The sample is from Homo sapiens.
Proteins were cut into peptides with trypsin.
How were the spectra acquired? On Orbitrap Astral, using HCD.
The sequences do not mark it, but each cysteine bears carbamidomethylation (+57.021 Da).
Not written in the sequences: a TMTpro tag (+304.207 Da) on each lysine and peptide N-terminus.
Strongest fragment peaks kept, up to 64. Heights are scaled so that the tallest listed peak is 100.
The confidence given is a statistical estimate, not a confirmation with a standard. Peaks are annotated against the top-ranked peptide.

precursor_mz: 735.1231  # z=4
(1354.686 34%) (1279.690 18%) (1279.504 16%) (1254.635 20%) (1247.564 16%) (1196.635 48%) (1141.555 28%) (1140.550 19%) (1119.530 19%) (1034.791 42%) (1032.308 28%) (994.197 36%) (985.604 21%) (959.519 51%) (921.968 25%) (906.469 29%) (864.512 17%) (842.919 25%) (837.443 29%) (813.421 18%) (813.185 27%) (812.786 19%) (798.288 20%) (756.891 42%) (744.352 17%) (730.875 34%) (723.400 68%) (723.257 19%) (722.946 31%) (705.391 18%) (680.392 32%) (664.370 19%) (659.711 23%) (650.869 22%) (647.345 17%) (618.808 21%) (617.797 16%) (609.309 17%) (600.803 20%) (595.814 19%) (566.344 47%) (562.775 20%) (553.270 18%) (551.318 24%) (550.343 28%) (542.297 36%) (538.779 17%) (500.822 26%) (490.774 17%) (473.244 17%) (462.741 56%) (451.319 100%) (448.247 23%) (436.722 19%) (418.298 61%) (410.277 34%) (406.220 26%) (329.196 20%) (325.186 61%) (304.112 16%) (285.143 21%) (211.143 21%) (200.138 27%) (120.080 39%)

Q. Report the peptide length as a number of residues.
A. 20 residues long.

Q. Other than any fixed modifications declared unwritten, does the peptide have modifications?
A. None.

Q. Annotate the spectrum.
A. y1 = 451.319, y2 = 566.344, y3 = 680.392, y4(2+) = 406.220, y7 = 1247.564, y11(2+) = 842.919, b1 = 418.298, b4 = 723.400, b5 = 837.443, b8 = 1140.550, b4-H2O = 705.391, b6-H2O = 906.469, internal STD = 304.112, internal PLN = 325.186, imm. F = 120.080

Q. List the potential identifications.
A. LMSSNSTDLPLNIECFMNDK
Certainty: very high, 99%
Other candidates: nothing close

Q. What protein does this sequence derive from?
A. Heat shock protein 105 kDa (HSPH1, Q92598), residues 276 to 295.

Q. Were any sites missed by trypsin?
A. The peptide contains none.

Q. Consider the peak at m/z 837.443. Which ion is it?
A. m/z 837.443 is identified as b5, representing the first 5 residues (LMSSN), charge 1+.

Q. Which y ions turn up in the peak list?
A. y1, y2, y3, y4, y7 and y11.